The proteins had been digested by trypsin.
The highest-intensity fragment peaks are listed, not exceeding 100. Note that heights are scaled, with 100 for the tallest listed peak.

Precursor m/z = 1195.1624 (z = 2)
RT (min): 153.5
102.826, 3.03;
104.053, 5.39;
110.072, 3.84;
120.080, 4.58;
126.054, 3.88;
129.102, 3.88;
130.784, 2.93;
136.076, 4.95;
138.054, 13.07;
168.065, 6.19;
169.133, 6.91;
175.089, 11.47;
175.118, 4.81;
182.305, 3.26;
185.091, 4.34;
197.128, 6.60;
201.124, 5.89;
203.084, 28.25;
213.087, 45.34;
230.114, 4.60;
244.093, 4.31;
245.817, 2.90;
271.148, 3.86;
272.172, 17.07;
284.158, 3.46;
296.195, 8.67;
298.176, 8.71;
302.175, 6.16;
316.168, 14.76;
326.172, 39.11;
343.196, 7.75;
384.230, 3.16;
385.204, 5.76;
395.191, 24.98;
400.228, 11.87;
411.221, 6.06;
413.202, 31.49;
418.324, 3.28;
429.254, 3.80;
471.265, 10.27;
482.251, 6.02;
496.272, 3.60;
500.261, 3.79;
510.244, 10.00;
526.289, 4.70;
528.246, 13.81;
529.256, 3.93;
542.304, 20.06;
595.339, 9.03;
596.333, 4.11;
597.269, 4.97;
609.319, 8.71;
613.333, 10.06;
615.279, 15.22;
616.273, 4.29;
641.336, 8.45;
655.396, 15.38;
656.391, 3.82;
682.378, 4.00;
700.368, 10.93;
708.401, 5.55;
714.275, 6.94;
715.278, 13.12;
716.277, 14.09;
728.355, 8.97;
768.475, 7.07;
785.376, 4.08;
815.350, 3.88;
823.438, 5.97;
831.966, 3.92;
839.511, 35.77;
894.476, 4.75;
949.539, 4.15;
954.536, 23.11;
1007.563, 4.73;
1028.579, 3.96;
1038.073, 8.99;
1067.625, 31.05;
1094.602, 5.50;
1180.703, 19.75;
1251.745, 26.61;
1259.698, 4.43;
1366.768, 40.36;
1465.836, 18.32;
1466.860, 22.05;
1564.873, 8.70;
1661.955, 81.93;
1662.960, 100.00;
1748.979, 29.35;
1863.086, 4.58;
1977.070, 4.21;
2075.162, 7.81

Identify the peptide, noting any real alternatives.
MALPDLSPVVDAIIDALLAAQPR
Match confidence: 99%

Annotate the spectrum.
175.118,y1
272.172,y2
400.228,y3
471.265,y4
542.304,y5
655.396,y6
768.475,y7
839.511,y8
954.536,y9
1067.625,y10
1180.703,y11
1251.745,y12
1366.768,y13
1465.836,y14
1661.955,y16
1748.979,y17
1977.070,y19
203.084,b2
316.168,b3
528.246,b5
641.336,b6
728.355,b7
1028.579,y20-H2O++
510.244,b5-H2O
175.089,a2
613.333,a6
700.368,a7
169.133,PV-CO internal
185.091,SP internal
197.128,PV internal
201.124,LS internal
213.087,PD internal
284.158,SPV internal
296.195,PVV internal
298.176,LSP internal
326.172,LPD internal
411.221,PVVD internal
413.202,PDLS internal
104.053,imm M
1662.960,y16 M+1

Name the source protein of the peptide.
11-beta-hydroxysteroid dehydrogenase type 2 (Hsd11b2, P51661), residues 313 to 335.

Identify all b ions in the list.
b2, b3, b5, b6 and b7.

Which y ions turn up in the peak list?
y1, y2, y3, y4, y5, y6, y7, y8, y9, y10, y11, y12, y13, y14, y16, y17 and y19.

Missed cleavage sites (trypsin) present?
None.